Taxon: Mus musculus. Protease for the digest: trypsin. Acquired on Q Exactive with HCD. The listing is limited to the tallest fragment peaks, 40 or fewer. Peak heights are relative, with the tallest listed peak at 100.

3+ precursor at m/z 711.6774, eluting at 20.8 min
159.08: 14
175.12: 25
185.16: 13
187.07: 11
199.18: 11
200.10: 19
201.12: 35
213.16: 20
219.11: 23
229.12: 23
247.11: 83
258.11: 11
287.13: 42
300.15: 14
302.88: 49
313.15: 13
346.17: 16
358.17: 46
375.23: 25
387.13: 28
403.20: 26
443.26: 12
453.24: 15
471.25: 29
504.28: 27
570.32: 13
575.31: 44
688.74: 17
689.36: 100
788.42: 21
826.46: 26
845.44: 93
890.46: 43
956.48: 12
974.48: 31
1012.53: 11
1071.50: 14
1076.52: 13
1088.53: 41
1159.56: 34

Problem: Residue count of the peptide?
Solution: Number of residues: 20.

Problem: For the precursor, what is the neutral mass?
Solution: That works out to 2132.010 Da: (m/z − 1.00728) × 3.

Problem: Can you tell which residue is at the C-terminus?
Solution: Arginine, i.e. R.

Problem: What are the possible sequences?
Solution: SAQALVEQM[Oxidation]ANEGVNAESIR, probability 0.99

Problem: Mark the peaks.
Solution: 159.08 [b2], 175.12 [y1], 185.16 [internal LV-CO], 187.07 [internal EG], 200.10 [internal AQ], 201.12 [internal SI], 213.16 [internal LV], 229.12 [internal VE], 258.11 [internal EQ], 287.13 [b3], 358.17 [b4], 375.23 [y3], 443.26 [a5], 453.24 [b5-H2O], 471.25 [b5], 504.28 [y4], 570.32 [b6], 575.31 [y5], 689.36 [y6], 788.42 [y7], 845.44 [y8], 956.48 [y9-H2O], 974.48 [y9], 1071.50 [y10-NH3], 1088.53 [y10], 1159.56 [y11]

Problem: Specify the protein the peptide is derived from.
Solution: Dystrophin (Dmd, P11531), residues 785 to 804.

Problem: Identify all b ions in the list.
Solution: b2, b3, b4, b5 and b6.

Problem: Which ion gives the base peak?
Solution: That's y6 at m/z 689.36, in other words the last 6 residues (NAESIR), charge 1+.

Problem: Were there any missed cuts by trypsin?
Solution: No missed sites.